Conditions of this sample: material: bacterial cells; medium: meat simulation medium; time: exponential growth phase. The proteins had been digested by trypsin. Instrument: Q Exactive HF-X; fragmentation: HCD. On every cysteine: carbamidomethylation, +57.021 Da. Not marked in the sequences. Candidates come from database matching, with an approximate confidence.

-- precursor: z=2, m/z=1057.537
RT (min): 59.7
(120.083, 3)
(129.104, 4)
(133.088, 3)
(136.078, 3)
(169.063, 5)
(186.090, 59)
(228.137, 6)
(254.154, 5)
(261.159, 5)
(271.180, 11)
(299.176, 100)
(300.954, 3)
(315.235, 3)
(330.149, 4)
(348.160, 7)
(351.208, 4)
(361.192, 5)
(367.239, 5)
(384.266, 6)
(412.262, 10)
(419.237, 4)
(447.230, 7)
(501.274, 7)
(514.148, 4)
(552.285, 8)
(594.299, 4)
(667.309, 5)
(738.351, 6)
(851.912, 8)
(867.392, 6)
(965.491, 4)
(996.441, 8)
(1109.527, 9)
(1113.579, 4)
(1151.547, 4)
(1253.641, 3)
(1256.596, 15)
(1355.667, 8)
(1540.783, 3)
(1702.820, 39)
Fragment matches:
| m/z | ion |
|---|---|
| 261.159 | y2+ |
| 552.285 | y4+ |
| 667.309 | y5+ |
| 738.351 | y6+ |
| 867.392 | y7+ |
| 996.441 | y8+ |
| 1109.527 | y9+ |
| 1256.596 | y10+ |
| 1355.667 | y11+ |
| 1702.820 | y14+ |
| 851.912 | y14++ |
| 186.090 | b2+ |
| 299.176 | b3+ |
| 412.262 | b4+ |
| 129.104 | y1-H2O+ |
| 169.063 | b2-NH3+ |
| 271.180 | a3+ |
| 384.266 | a4+ |
| 228.137 | int. NL |
| 330.149 | int. PSY-H2O |
| 348.160 | int. PSY |
| 447.230 | int. PSYV |
| 594.299 | int. PSYVF |
| 120.083 | Imm-F |
| 136.078 | Imm-Y |
Best match: ANLLPSYVFLEEADYQNK
Reliability: near certain
Next best: none
Chemical formula: C97H144N22O31 | Calculated monoisotopic mass: 2113.0368 Da | Matched intensity: 85%